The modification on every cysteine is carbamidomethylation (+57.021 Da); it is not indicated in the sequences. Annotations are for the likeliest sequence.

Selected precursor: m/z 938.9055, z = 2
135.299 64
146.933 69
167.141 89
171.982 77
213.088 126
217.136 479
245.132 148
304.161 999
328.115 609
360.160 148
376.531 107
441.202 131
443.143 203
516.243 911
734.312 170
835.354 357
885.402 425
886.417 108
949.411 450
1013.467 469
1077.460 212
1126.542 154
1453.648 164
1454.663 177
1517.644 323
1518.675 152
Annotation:
- 213.09: int DP
- 217.14: a2
- 245.13: b2
- 304.16: y2
- 328.12: int DPD
- 360.16: b3
- 443.14: int DPDD
- 516.24: y4
- 734.31: y6
- 835.35: y7
- 885.40: y8-CH4SO
- 949.41: y8
- 1013.47: y9-CH4SO
- 1077.46: y9
- 1126.54: y10-CH4SO
- 1453.65: y13-CH4SO
- 1454.66: y13-CH4SO isotope
- 1517.64: y13
Plausible peptides:
1) MLDPDDLQNTAM(ox)PDER, firm, 99%
Precursor error: -0.8 ppm
Explained intensity: 89%
Backbone bonds with an ion: 8 of 15
Neutral mass: 1875.796 Da
Order taken from the database: M1-L2, P4-L7, A11-M12, P13-D14, E15-R16

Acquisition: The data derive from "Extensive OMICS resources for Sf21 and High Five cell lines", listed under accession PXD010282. Organisms in this study: Spodoptera frugiperda and Trichoplusia ni. Conditions of this sample: strain: High Five; material: cells; extract: tryptic peptides, high pH reversed-phase prefractionated; method: MaxQuant Andromeda peak list, HCD FTMS. Proteolysis was carried out with trypsin. Where isotope peaks gave a fragment's charge, it was converted to its singly charged m/z.